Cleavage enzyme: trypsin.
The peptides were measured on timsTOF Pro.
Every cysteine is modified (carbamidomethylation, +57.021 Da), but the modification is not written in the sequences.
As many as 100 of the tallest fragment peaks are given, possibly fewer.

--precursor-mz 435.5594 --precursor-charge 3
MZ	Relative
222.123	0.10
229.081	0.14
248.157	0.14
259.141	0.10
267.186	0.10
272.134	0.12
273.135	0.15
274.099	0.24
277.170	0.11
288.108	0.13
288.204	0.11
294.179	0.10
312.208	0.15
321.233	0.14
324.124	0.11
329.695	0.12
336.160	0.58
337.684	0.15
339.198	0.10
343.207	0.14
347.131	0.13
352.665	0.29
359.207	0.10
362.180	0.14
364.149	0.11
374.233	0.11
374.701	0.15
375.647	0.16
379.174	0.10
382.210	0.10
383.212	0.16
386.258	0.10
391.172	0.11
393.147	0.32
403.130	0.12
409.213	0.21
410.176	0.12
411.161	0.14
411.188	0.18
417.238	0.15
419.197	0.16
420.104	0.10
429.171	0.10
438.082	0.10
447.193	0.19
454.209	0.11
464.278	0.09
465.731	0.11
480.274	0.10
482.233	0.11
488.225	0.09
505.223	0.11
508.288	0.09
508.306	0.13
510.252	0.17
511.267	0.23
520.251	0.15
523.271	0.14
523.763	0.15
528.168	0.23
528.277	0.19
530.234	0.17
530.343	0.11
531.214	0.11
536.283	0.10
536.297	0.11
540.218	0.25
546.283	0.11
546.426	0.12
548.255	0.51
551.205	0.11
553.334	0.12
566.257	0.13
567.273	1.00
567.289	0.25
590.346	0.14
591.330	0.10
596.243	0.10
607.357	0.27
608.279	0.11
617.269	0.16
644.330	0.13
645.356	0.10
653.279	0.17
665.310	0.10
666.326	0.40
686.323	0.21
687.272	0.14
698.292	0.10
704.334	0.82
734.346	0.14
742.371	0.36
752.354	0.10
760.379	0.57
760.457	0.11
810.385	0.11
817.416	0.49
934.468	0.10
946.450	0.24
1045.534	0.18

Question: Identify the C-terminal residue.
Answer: K (lysine).

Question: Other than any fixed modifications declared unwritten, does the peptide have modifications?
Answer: None to report.

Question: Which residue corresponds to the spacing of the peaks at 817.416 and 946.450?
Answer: Peak-to-peak difference 129.034; matches glutamate (E), residue mass 129.043.

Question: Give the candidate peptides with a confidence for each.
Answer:
- MKVELHGESFK (0.99)

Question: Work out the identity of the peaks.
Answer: y2 at 294.179, y6^2+ at 352.665, b3 at 359.207, internal ESF at 364.149, y7^2+ at 409.213, internal HGES at 411.161, b8-NH3^2+ at 454.209, y4 at 510.252, y9^2+ at 523.271, y5 at 567.273, y6-H2O at 686.323, y6 at 704.334, y7 at 817.416, y8 at 946.450, y9 at 1045.534

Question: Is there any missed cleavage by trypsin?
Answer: Missed cleavages: 1; C-terminal to K2.